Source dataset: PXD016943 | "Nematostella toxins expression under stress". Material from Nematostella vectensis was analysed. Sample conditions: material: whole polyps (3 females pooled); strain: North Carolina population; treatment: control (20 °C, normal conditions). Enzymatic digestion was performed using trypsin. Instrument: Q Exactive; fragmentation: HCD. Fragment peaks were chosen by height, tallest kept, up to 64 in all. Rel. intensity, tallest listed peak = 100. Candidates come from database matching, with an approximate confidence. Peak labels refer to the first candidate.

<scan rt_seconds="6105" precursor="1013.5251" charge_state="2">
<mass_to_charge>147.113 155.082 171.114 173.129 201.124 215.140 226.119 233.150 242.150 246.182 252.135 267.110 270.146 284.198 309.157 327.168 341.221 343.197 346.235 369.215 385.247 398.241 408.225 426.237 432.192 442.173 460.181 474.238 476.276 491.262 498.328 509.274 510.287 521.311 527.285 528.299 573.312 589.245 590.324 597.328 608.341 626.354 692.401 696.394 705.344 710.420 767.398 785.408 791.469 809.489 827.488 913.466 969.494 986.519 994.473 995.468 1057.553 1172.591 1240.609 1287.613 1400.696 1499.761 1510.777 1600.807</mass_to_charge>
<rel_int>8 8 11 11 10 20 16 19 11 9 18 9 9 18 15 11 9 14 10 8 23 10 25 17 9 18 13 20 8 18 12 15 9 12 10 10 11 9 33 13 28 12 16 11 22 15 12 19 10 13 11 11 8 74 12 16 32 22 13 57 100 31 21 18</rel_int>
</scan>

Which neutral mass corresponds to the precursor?
2025.036 Da, i.e. (m/z − 1.00728) × 2.

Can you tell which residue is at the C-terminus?
Lysine, written K.

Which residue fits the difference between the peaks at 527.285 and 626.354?
Gap 99.069: valine (V), residue mass 99.068.

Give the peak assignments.
1400.696 [y13]; 986.519 [y9]; 1287.613 [y12]; 1057.553 [y10]; 1499.761 [y14]; 608.341 [b7-H2O]; 408.225 [b5-H2O]; 385.247 [int(ATVI)]; 1172.591 [y11]; 705.344 [y6]; 252.135 [int(PAT-H2O)]; 1600.807 [y15]; 426.237 [b5]; 226.119 [int(GPA)]; 509.274 [b6-H2O]; 597.328 [int(PATVID)]; 626.354 [b7]; 913.466 [y18 2+]; 327.168 [int(GPAT)]; 171.114 [int(LG)]; 173.129 [a2]; 527.285 [b6]; 398.241 [a5]; 201.124 [b2]; 270.146 [int(PAT)]; 246.182 [y2]; 147.113 [y1]; 969.494 [b10]; 476.276 [y4]; 155.082 [int(GP)]; 369.215 [int(PATV)]

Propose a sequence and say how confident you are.
SLGPATVIDDAPAIDNTEVK, confident

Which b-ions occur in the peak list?
b2, b5, b6, b7 and b10.

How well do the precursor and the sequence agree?
A theoretical m/z of 1013.5206 puts the error at +4.5 ppm.